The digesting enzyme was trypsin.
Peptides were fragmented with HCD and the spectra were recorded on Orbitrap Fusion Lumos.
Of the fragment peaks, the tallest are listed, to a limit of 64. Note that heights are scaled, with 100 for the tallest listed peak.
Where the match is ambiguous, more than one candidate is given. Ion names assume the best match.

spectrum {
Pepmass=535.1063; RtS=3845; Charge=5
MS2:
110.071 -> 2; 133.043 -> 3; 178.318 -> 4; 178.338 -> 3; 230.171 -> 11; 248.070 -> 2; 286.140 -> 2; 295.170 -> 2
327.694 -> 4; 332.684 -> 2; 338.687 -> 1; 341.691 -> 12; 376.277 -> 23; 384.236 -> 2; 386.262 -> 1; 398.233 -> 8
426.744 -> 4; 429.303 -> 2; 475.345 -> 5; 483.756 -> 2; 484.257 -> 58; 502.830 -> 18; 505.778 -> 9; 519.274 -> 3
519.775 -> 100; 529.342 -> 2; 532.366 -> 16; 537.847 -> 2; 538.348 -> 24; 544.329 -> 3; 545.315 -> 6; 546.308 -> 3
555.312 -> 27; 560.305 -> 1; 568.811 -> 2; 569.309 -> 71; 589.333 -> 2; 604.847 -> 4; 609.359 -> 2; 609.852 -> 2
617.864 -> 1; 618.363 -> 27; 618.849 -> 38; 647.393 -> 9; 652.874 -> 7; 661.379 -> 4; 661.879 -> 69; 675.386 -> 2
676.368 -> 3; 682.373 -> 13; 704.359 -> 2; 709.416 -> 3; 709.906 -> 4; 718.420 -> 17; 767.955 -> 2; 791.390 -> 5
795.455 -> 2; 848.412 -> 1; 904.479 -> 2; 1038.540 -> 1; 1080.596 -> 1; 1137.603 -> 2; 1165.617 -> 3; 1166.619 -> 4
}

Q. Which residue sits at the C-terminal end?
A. Lysine, K.

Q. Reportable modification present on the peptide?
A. Yes - a TMT 6/10/11-plex tag on the N-terminus, carbamidomethylation on C13, a TMT 6/10/11-plex tag on K15 and a TMT 6/10/11-plex tag on K19.

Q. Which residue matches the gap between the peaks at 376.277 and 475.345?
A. A residue mass of 99.068, that of valine (V), matches the observed gap of 99.068.

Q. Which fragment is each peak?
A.
376.277 → y_1 +K(tmt)
475.345 → y_2 +V
532.366 → y_3 +G
647.393 → y_4 +D
502.830 → y_5²⁺ +K(tmt)
538.348 → y_6²⁺ +A
618.363 → y_7²⁺ +C(cam)
661.879 → y_8²⁺ +S
718.420 → y_9²⁺ +I
767.955 → y_10²⁺ +V
545.315 → b_3 +(tmt)-DLS
682.373 → b_4 +H
341.691 → b_4²⁺
795.455 → b_5 +I
398.233 → b_5²⁺
426.744 → b_6²⁺ +G
484.257 → b_7²⁺ +D
1038.540 → b_8 +A
519.775 → b_8²⁺
1137.603 → b_9 +V
569.309 → b_9²⁺
618.849 → b_10²⁺ +V
675.386 → b_11²⁺ +I
529.342 → y_6-H2O²⁺
609.359 → y_7-H2O²⁺
609.852 → y_7-NH3²⁺
652.874 → y_8-H2O²⁺
709.416 → y_9-H2O²⁺
332.684 → b_4-H2O²⁺
560.305 → b_9-H2O²⁺
248.070 → int. SC(cam)
286.140 → int. IGD
429.303 → int. AK(tmt)
544.329 → int. AK(tmt)D
589.333 → int. C(cam)AK(tmt)
676.368 → int. SC(cam)AK(tmt)
704.359 → int. C(cam)AK(tmt)D
110.071 → imm(H)
133.043 → imm(C(cam))
230.171 → whole tag

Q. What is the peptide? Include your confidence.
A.
* (tmt)-DLSHIGDAVVISC(cam)AK(tmt)DGVK(tmt) [0.99]

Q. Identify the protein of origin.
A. Proliferating cell nuclear antigen (PCNA, P12004), residues 150 to 168.